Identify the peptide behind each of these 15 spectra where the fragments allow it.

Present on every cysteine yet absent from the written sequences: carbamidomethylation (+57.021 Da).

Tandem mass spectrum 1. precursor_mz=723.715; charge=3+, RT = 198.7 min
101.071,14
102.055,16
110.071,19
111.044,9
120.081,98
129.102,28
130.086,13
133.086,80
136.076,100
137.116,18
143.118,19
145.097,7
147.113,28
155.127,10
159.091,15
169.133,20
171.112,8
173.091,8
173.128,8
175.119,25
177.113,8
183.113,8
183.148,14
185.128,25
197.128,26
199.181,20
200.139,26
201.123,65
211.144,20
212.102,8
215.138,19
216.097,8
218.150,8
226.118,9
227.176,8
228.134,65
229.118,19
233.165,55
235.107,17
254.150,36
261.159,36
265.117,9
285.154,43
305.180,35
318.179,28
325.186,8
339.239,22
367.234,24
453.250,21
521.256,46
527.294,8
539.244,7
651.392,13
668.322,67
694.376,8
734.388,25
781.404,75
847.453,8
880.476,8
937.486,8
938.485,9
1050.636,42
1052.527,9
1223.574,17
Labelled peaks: y(1) +K = 147.113; y(2) +A = 218.150; y(3) +S = 305.180; y(5) +SE = 521.256; y(6) +F = 668.322; y(7) +L = 781.404; y(8) +V = 880.476; y(9) +G = 937.486; y(10) +N[+0.9840] = 1052.527; y(12) +GN = 1223.574; b(2) +IF = 261.159; b(3) +G = 318.179; b(7) = 734.388; y(1)-H2O = 129.102; y(1)-NH3 = 130.086; y(2)-H2O = 200.139; y(2)-NH3 = 201.123; a(2) = 233.165; internal GI-CO = 143.118; internal PV-CO = 169.133; internal GI = 171.112; internal PV = 197.128; internal FS = 235.107; internal PVG = 254.150; internal PVGI = 367.234; imm E = 102.055; imm F = 120.081; imm Y = 136.076; y(9) isotope = 938.485
Putative IDs: {"IFGYPVGIVGNN[+0.9840]GVLFSESAK": 0.95}
Formula: C101H153N23O30 | Cleavages seen: 13 of 20 | Protein match: Methylcrotonoyl-CoA carboxylase beta chain, mitochondrial (MCCC2, Q9HCC0)

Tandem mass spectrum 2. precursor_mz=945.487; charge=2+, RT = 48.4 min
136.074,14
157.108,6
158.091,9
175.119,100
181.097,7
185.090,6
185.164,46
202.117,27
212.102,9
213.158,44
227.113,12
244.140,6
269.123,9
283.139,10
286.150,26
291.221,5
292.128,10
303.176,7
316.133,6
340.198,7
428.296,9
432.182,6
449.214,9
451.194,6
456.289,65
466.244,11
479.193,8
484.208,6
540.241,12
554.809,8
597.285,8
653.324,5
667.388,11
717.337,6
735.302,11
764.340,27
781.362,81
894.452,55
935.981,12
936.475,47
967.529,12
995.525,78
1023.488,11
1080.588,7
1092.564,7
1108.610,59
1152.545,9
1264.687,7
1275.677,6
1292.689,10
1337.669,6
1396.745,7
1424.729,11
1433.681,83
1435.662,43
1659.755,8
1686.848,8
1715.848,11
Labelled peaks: y(1) +R = 175.119; y(2) +Q = 303.176; y(3) +Y = 466.244; y(4) +M = 597.285; y(6) +PS = 781.362; y(7) +L = 894.452; y(8) +E = 1023.488; y(12) = 1433.681; y(12)++ = 717.337; b(2) +VL = 213.158; b(4) +SR = 456.289; b(6) +PN = 667.388; b(9) +AQE = 995.525; b(10) +L = 1108.610; b(10)++ = 554.809; b(12) +PS = 1292.689; y(1)-H2O = 157.108; y(1)-NH3 = 158.091; y(2)-NH3 = 286.150; y(3)-NH3 = 449.214; y(6)-NH3 = 764.340; b(12)-NH3 = 1275.677; a(2) = 185.164; a(4) = 428.296; a(9) = 967.529; precursor-H2O++ = 935.981; precursor-NH3++ = 936.475; internal PS = 185.090; internal PN = 212.102; internal SR = 244.140; internal PNA = 283.139; internal YQ = 292.128; internal PSM = 316.133; internal PSMY = 479.193; internal PNAQE = 540.241; internal PNAQEL = 653.324; imm Y = 136.074
Putative IDs: {"VLSRPNAQELPSMYQR with an M+1 precursor": 0.90}
Formula: C81H133N25O25S | Cleavages seen: 10 of 15 | Protein match: Prohibitin-2 (PHB2, Q99623)

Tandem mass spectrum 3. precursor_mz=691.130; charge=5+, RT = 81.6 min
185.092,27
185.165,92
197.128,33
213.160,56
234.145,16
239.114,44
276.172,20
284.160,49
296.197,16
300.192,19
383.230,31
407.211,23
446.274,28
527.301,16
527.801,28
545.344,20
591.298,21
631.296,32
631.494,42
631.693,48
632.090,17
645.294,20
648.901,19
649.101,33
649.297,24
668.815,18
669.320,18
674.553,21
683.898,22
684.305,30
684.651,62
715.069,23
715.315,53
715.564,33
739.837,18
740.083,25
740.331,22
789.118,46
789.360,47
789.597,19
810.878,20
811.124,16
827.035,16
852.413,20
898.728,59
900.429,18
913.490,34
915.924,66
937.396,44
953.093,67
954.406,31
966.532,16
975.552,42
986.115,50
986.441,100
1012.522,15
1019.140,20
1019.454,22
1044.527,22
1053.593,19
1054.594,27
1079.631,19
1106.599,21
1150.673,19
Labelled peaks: y(4) = 446.274; y(5) +V = 545.344; y(9) = 913.490; y(10) +M = 1044.527; y(11)++ +H = 591.298; y(21)+++ = 827.035; y(23)+++ +SQ = 898.728; y(24)+++ +Y = 953.093; y(25)+++ +V = 986.115; y(26)+++ +V = 1019.140; y(27)^5 +P = 631.296; b(2) +LV = 213.160; b(3) +S = 300.192; a(2) = 185.165; internal VSP = 284.160; internal PVV = 296.197; internal VSPV = 383.230; y(27)^5 isotope = 631.494; y(27)^5 2nd isotope = 631.693; y(25)+++ isotope = 986.441
Putative IDs: {"LVSPVVYSQNSAHCMTFWYHMSGSHVGTLR": 0.90}
Formula: C153H227N43O43S3 | Cleavages seen: 12 of 29 | Protein match: Neuropilin-1 (NRP1, O14786)

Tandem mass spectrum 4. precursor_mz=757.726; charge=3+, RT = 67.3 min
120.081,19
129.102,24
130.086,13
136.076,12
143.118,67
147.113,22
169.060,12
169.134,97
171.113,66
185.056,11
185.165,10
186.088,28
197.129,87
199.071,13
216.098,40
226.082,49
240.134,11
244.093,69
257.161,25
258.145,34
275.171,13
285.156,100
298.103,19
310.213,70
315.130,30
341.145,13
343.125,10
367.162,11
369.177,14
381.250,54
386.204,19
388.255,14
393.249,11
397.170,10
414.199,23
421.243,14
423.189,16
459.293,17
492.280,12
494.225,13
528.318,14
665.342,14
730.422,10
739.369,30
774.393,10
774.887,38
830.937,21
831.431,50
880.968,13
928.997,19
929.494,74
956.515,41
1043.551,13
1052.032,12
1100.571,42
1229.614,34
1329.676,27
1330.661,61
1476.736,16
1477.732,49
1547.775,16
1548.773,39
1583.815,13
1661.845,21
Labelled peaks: y(1) +K = 147.113; y(2) +Q = 275.171; y(3) +L = 388.255; y(4) +A = 459.293; y(6) +RD = 730.422; y(8) +PE = 956.515; y(9) +S = 1043.551; y(10) +G = 1100.571; y(11) +Q[+0.9840] = 1229.614; y(12) +T = 1330.661; y(13) +F = 1477.732; y(13)++ = 739.369; y(14) +A = 1548.773; y(14)++ = 774.887; y(15) +L = 1661.845; y(15)++ = 831.431; y(16)++ +V = 880.968; y(17)++ +P = 929.494; b(2) +VA = 171.113; b(3) +N = 285.156; b(4) +E = 414.199; y(1)-H2O = 129.102; y(1)-NH3 = 130.086; y(2)-NH3 = 258.145; b(4)-NH3 = 397.170; b(5)-NH3 = 494.225; a(2) = 143.118; a(3) = 257.161; a(4) = 386.204; internal PV-CO = 169.134; internal AN = 186.088; internal PV = 197.129; internal NE-CO = 216.098; internal NE-H2O = 226.082; internal NE = 244.093; internal PVL = 310.213; internal ANE = 315.130; internal NEP = 341.145; internal PVLA = 381.250; internal PVLAF = 528.318; imm F = 120.081
Putative IDs: {"VANEPVLAFTQ[+0.9840]GSPERDALQK": 0.99}
Formula: C99H159N27O34 | Cleavages seen: 17 of 20 | Protein match: Delta-1-pyrroline-5-carboxylate dehydrogenase, mitochondrial (ALDH4A1, P30038)

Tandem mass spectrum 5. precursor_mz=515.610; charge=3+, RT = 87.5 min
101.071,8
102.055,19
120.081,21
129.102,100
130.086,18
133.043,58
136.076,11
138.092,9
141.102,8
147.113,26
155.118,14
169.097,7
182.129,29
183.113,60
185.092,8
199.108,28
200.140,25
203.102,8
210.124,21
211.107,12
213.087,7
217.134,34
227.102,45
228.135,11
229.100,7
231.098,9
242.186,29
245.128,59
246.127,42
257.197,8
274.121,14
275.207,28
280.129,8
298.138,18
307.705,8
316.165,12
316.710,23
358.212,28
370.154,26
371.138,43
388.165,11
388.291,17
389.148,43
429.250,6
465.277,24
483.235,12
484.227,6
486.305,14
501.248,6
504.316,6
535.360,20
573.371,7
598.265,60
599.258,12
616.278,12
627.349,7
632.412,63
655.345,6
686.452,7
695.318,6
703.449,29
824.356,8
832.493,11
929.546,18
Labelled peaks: y(1) +K = 147.113; y(2) +K = 275.207; y(3) +L = 388.291; y(4) +F = 535.360; y(5) +P = 632.412; y(5)++ = 316.710; y(6) +A = 703.449; y(7) +E = 832.493; y(8) +P = 929.546; y(8)++ = 465.277; b(2) +QV = 228.135; b(3) +C = 388.165; b(4) +L = 501.248; b(5) +D = 616.278; y(1)-H2O = 129.102; y(1)-NH3 = 130.086; y(2)-H2O = 257.197; b(2)-H2O = 210.124; b(2)-NH3 = 211.107; b(3)-H2O = 370.154; b(3)-NH3 = 371.138; b(4)-H2O = 483.235; b(4)-NH3 = 484.227; b(5)-H2O = 598.265; b(6)-H2O = 695.318; b(7)-H2O = 824.356; a(1) = 101.071; a(2) = 200.140; internal AP-CO = 141.102; internal AP = 169.097; internal DP-CO = 185.092; internal PE-CO = 199.108; internal DP = 213.087; internal PF-CO = 217.134; internal PE = 227.102; internal LK = 242.186; internal PF = 245.128; internal CL-CO = 246.127; internal CL = 274.121; internal PEA-H2O = 280.129; internal PEA = 298.138; internal APF = 316.165; internal PFL = 358.212; internal CLD = 389.148; internal APFL = 429.250; internal PFLK = 486.305; internal PEAPFL = 655.345; imm E = 102.055; imm F = 120.081; imm C(cam) = 133.043
Putative IDs: {"QVCLDPEAPFLKK": 0.99}
Formula: C70H113N17O20S | Cleavages seen: 11 of 12 | Protein match: C-X-C motif chemokine 6 (CXCL6, P80162)

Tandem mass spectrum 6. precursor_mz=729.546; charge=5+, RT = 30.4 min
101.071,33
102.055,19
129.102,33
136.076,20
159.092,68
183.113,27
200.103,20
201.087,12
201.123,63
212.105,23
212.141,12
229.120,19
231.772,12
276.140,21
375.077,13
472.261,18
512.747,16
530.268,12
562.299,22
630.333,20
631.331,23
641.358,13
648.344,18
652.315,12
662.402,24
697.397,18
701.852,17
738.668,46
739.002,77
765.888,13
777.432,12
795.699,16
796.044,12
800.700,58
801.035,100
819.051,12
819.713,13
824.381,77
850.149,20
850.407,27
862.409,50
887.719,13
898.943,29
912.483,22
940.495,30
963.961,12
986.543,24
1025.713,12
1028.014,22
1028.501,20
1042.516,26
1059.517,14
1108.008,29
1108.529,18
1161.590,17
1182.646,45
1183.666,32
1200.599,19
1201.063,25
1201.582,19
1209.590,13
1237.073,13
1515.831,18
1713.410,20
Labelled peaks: y(5) = 662.402; y(6) +D = 777.432; y(7) +Y = 940.495; y(11)++ = 701.852; y(12)++ +K = 765.888; y(14)++ +EH = 898.943; y(17)++ +CQ[+0.9840]E = 1108.008; y(17)+++ = 739.002; y(18)+++ +W = 801.035; y(20)+++ +LA = 862.409; b(2) +EV = 229.120; b(5) +QKY = 648.344; b(9) = 1059.517; b(9)++ = 530.268; b(5)-H2O = 630.333; a(1) = 102.055; a(2) = 201.123; imm Q = 101.071; imm Y = 136.076; imm W = 159.092
Putative IDs: {"EVQKYPNAELAWCQ[+0.9840]EEHKNQGYYDYVKPR": 0.40, "EVQKYPNAELAWCQEEHKN[+0.9840]QGYYDYVKPR": 0.25, "EVQKYPNAELAWCQEEHKNQGYYDYVKPR with an M+1 precursor": 0.15, "EVQKYPNAELAWCQEEHKNQ[+0.9840]GYYDYVKPR": 0.10}
Protein match: 2-oxoglutarate dehydrogenase complex component E1 (OGDH, Q02218)

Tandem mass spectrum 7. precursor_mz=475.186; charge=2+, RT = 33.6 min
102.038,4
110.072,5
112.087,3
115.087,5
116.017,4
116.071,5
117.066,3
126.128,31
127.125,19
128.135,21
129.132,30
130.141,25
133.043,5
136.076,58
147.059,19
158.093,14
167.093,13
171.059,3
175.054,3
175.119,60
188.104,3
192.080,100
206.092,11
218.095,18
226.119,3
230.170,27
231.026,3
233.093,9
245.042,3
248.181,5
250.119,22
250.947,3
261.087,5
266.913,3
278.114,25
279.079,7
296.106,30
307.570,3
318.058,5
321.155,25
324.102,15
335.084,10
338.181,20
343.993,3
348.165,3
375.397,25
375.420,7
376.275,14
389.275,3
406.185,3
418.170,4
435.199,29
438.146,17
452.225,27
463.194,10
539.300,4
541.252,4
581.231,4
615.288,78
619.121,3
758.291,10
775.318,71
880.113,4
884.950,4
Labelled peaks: y(1) +R = 175.119; y(2) +Y = 338.181; y(3) +N = 452.225; y(4) +Y = 615.288; y(5) +C = 775.318; b(1) +[+43.0058]-M = 175.054; b(2) +C = 335.084; y(1)-NH3 = 158.093; y(2)-NH3 = 321.155; y(3)-NH3 = 435.199; y(5)-NH3 = 758.291; a(1) = 147.059; internal YN-CO = 250.119; internal YN = 278.114; internal CY-CO = 296.106; internal CY = 324.102; internal CYN = 438.146; imm R-NH3 = 112.087; imm C(cam) = 133.043; imm Y = 136.076
Putative IDs: {"[+43.0058]-MCYNYR": 0.99}
Formula: C39H56N12O12S2 | Cleavages seen: 5 of 5 | Protein match: Mucin-5B (MUC5B, Q9HC84)

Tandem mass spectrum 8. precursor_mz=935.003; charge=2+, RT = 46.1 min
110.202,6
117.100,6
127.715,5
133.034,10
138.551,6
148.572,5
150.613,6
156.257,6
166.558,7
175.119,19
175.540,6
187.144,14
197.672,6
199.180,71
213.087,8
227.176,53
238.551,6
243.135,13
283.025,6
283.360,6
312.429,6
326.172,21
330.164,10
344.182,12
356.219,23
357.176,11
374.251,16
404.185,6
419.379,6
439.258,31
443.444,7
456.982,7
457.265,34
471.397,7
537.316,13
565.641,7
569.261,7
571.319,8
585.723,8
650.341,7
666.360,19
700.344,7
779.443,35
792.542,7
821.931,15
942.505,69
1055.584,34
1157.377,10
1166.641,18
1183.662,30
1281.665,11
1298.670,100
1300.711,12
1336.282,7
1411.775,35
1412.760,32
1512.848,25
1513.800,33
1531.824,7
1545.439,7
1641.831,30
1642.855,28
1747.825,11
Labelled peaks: y(1) +R = 175.119; y(3) +AK = 374.251; y(4) +Y = 537.316; y(5) +E = 666.360; y(6) +L = 779.443; y(7) +Y = 942.505; y(8) +L = 1055.584; y(9) +Q = 1183.662; y(10) +D = 1298.670; y(11) +I = 1411.775; y(13) +ET = 1641.831; b(2) +LL = 227.176; b(3) +E = 356.219; b(4) +T = 457.265; y(10)-NH3 = 1281.665; b(4)-H2O = 439.258; a(2) = 199.180; internal LE = 243.135; internal LET-H2O = 326.172; internal TID = 330.164; internal LET = 344.182; internal IDQ = 357.176; internal YLEY = 569.261
Putative IDs: {"LLETIDQLYLEYAKR with an M+1 precursor": 0.45, "LLETIDQ[+0.9840]LYLEYAKR": 0.45}
Protein match: Alpha-actinin-1 (ACTN1, P12814)

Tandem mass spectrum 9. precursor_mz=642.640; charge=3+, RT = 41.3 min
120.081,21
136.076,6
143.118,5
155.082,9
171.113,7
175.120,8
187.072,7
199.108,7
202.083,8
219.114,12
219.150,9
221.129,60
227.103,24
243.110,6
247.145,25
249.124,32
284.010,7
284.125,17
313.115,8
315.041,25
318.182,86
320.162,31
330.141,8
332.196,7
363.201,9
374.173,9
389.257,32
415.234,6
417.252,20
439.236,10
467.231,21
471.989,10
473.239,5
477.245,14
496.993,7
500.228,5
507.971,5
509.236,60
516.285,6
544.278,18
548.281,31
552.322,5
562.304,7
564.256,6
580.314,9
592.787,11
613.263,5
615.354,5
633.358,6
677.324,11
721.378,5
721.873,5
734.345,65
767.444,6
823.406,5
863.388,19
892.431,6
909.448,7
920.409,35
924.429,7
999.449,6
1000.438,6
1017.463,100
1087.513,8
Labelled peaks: y(1) +R = 175.120; y(3) +ST = 363.201; y(4) +N = 477.245; y(5) +A = 548.281; y(6) +E = 677.324; y(7) +G = 734.345; y(8) +E = 863.388; y(9) +G = 920.409; y(10) +P = 1017.463; y(10)++ = 509.236; b(2) +TF = 249.124; b(3) +A = 320.162; b(4) +F = 467.231; b(5) +I = 580.314; b(8) +SNQ = 909.448; y(10)-H2O = 999.449; y(10)-NH3 = 1000.438; y(10)-H2O++ = 500.228; y(11)-H2O++ = 564.256; b(5)-H2O = 562.304; b(8)-NH3 = 892.431; a(2) = 221.129; a(4) = 439.236; a(5) = 552.322; internal PG = 155.082; internal GE = 187.072; internal SN = 202.083; internal FA = 219.114; internal NQ = 243.110; internal PGE = 284.125; internal SNQ = 330.141; internal AFI = 332.196; imm F = 120.081
Putative IDs: {"TFAFISNQPGEGEANSTR": 0.99}
Formula: C82H124N24O30 | Cleavages seen: 13 of 17 | Protein match: Leucine-rich repeat and immunoglobulin-like domain-containing nogo receptor-interacting protein 1 (LINGO1, Q96FE5)

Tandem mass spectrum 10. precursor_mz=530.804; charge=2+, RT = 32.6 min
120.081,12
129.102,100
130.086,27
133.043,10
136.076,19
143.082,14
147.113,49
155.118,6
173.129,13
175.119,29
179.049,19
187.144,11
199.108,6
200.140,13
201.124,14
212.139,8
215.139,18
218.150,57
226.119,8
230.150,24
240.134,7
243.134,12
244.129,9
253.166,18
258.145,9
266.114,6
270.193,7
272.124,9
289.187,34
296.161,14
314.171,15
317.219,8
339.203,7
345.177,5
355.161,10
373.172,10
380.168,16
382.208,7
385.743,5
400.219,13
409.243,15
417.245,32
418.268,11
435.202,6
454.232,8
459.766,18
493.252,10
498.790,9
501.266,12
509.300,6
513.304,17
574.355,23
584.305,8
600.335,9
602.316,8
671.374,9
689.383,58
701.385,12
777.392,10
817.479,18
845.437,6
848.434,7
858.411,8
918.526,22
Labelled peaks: y(1) +K = 147.113; y(2) +A = 218.150; y(3) +V = 317.219; y(4) +T = 418.268; y(6) +GV = 574.355; y(7) +D = 689.383; y(8) +K = 817.479; y(8)++ = 409.243; y(9) +T = 918.526; y(9)++ = 459.766; b(1) +[+43.0058]-V = 143.082; b(2) +T = 244.129; y(1)-H2O = 129.102; y(1)-NH3 = 130.086; y(2)-H2O = 200.140; y(2)-NH3 = 201.124; y(7)-H2O = 671.374; b(2)-H2O = 226.119; internal GVT-H2O = 240.134; internal GVT = 258.145; internal DGV = 272.124; internal TKD = 345.177; internal DGVT = 373.172; internal KDGV = 400.219
Putative IDs: {"[+43.0058]-VTKDGVTVAK": 0.99}
Formula: C45H81N13O16 | Cleavages seen: 8 of 9 | Protein match: 60 kDa heat shock protein, mitochondrial (HSPD1, P10809)

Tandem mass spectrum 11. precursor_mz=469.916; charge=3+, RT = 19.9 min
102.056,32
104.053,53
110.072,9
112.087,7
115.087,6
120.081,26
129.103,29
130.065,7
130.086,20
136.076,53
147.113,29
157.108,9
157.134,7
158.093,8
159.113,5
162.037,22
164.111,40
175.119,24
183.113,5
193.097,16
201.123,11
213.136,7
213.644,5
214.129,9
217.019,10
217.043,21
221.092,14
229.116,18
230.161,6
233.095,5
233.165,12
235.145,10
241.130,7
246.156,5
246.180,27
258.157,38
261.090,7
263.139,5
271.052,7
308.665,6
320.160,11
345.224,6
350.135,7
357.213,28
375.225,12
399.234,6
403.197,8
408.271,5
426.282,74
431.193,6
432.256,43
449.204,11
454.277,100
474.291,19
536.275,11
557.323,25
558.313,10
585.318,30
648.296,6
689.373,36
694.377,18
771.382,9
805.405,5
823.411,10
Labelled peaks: y(1) +K = 147.113; y(2) +V = 246.180; y(3) +E = 375.225; y(4) +V = 474.291; y(6) +GY = 694.377; b(2) +RT = 258.157; b(4) +PV = 454.277; b(5) +M = 585.318; b(7) +EG = 771.382; y(1)-H2O = 129.103; y(1)-NH3 = 130.086; y(3)-H2O = 357.213; y(7)-H2O = 805.405; b(2)-NH3 = 241.130; a(2) = 230.161; a(4) = 426.282; a(5) = 557.323; internal GY-CO = 193.097; internal GY = 221.092; internal ME-CO = 233.095; internal YV-CO = 235.145; internal ME = 261.090; internal YV = 263.139; internal GYV = 320.160; internal EGY = 350.135; internal EGYV = 449.204; imm E = 102.056; imm M = 104.053; imm R-NH3 = 112.087; imm Y = 136.076
Putative IDs: {"RTPVMEGYVEVK": 0.99}
Formula: C62H102N16O19S | Cleavages seen: 9 of 11 | Protein match: Lysyl oxidase homolog 2 (LOXL2, Q9Y4K0)

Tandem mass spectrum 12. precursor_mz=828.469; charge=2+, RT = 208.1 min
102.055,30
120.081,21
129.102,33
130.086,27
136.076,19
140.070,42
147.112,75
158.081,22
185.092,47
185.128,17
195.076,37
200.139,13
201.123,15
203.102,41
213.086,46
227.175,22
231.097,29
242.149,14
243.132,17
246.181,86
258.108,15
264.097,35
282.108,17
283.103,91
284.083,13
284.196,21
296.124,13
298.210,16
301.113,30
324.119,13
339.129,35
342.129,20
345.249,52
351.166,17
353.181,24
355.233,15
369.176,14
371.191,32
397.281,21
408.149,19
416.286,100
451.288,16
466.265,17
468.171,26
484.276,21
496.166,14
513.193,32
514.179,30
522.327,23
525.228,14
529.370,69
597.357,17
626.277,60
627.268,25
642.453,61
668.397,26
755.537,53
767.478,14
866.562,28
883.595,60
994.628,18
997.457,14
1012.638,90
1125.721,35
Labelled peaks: y(1) +K = 147.112; y(2) +V = 246.181; y(3) +V = 345.249; y(4) +A = 416.286; y(5) +L = 529.370; y(6) +L = 642.453; y(7) +L = 755.537; y(8) +Q = 883.595; y(9) +E = 1012.638; y(10) +L = 1125.721; y(1)-H2O = 129.102; y(1)-NH3 = 130.086; y(8)-NH3 = 866.562; y(9)-H2O = 994.628; b(3)-H2O = 342.129; b(5)-H2O = 513.193; b(5)-NH3 = 514.179; b(6)-H2O = 626.277; internal LA = 185.128; internal LL = 227.175; internal QL = 242.149; internal LE = 243.132; internal EQ = 258.108; internal LAV = 284.196; internal LLA = 298.210; internal LEQ-H2O = 353.181; internal QLL = 355.233; internal LEQ = 371.191; internal LLAV = 397.281; internal LEQL = 484.276; imm E = 102.055
Putative IDs: {"[+42.0106]-ETSGNLEQLLLAVVK": 0.99}
Formula: C73H126N18O25 | Cleavages seen: 10 of 14 | Protein match: Annexin A5 (ANXA5, P08758)

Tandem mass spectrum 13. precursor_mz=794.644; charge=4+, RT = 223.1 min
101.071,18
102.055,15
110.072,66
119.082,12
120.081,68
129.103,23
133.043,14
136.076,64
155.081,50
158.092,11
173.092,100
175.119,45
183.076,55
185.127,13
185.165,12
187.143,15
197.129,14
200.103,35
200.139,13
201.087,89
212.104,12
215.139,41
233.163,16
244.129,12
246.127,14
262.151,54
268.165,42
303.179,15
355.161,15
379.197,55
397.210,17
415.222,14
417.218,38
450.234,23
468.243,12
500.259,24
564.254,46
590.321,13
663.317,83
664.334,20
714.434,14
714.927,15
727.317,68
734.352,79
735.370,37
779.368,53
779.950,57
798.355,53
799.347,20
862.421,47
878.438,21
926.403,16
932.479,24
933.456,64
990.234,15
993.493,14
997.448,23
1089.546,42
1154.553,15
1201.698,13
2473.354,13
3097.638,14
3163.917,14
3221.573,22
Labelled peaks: y(1) +R = 175.119; y(2) +Q = 303.179; y(3) +N = 417.218; y(4) +M[+15.9949] = 564.254; y(5) +Y = 727.317; y(6) +A = 798.355; y(7) +Q = 926.403; y(8) +A = 997.448; b(2) +EA = 201.087; b(4) +IT = 415.222; y(1)-NH3 = 158.092; y(4)-CH4SO = 500.259; y(5)-CH4SO = 663.317; y(6)-CH4SO = 734.352; y(8)-CH4SO = 933.456; y(10)-CH4SO = 1089.546; b(2)-H2O = 183.076; b(4)-H2O = 397.210; b(5)-H2O = 468.243; a(1) = 102.055; a(2) = 173.092; internal TAA = 244.129; imm Q = 101.071; imm H = 110.072; imm C(cam) = 133.043; imm Y = 136.076
Putative IDs: {"EAITAATCLTEALVDHLNVGVAQAYM[+15.9949]NQR": 0.90}
Formula: C134H219N39O46S2 | Cleavages seen: 10 of 28 | Protein match: Biogenesis of lysosome-related organelles complex 1 subunit 1 (BLOC1S1, P78537)

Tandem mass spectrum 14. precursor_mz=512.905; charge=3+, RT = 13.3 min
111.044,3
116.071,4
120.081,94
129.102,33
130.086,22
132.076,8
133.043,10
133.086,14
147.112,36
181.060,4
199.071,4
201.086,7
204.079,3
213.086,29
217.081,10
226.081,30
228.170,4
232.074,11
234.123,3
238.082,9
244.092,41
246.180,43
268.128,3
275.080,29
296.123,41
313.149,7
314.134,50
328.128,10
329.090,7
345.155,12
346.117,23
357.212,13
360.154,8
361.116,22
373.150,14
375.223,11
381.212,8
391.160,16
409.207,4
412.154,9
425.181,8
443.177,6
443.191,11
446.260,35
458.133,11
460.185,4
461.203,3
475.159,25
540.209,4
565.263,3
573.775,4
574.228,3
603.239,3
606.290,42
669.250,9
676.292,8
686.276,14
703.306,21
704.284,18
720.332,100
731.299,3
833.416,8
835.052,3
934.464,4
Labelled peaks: y(1) +K = 147.112; y(2) +V = 246.180; y(3) +E = 375.223; y(4) +A = 446.260; y(5) +C = 606.290; y(6) +N = 720.332; y(7) +L = 833.416; y(8) +T = 934.464; y(10)++ +PD = 573.775; b(2) +EN = 244.092; b(3) +F = 391.160; b(5) +PD = 603.239; b(6) +T = 704.284; y(1)-H2O = 129.102; y(1)-NH3 = 130.086; y(2)-H2O = 228.170; y(3)-H2O = 357.212; y(6)-NH3 = 703.306; y(10)-NH3++ = 565.263; b(2)-H2O = 226.081; b(3)-H2O = 373.150; b(6)-H2O = 686.276; a(6) = 676.292; internal DT-H2O = 199.071; internal AE = 201.086; internal CA-CO = 204.079; internal PD = 213.086; internal DT = 217.081; internal CA = 232.074; internal NC = 275.080; internal PDT-H2O = 296.123; internal PDT = 314.134; internal NCA = 346.117; internal FPD = 360.154; internal CAE = 361.116; internal CAEV = 460.185; internal FPDT = 461.203; internal NCAE = 475.159; imm F = 120.081; imm C(cam) = 133.043
Putative IDs: {"ENFPDTLNCAEVK": 0.99}
Formula: C65H101N17O24S | Cleavages seen: 10 of 12 | Protein match: Kallikrein-8 (KLK8, O60259)

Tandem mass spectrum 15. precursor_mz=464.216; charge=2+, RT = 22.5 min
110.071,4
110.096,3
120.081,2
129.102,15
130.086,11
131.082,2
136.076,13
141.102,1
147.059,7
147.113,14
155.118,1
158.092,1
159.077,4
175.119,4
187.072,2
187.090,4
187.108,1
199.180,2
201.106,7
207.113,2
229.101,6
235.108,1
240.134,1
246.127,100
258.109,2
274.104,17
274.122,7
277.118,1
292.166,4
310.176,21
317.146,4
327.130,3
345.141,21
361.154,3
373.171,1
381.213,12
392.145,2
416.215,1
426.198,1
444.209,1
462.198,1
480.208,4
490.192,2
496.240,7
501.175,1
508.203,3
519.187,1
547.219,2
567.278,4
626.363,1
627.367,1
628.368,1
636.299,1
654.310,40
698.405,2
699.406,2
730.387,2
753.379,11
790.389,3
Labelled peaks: y(1) +K = 147.113; y(2) +Y = 310.176; y(3) +A = 381.213; y(4) +D = 496.240; y(5) +A = 567.278; y(6) +S = 654.310; y(7) +V = 753.379; b(2) +[+43.0058]-MV = 274.122; b(3) +S = 361.154; b(5) +AD = 547.219; y(1)-H2O = 129.102; y(1)-NH3 = 130.086; y(2)-H2O = 292.166; y(6)-H2O = 636.299; a(1) = 147.059; a(2) = 246.127; internal SA-CO = 131.082; internal SA = 159.077; internal AD = 187.072; internal VS = 187.108; internal AY-CO = 207.113; internal AY = 235.108; internal ADA = 258.109; internal SAD = 274.104; internal SADA = 345.141; internal VSAD = 373.171; imm Y = 136.076
Putative IDs: {"[+43.0058]-MVSADAYK": 0.99}
Formula: C39H62N10O14S | Cleavages seen: 7 of 7 | Protein match: 2',3'-cyclic-nucleotide 3'-phosphodiesterase (CNP, P09543)

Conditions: The origin of the sample is Homo sapiens. For digestion, trypsin was used. Fragmentation type: HCD.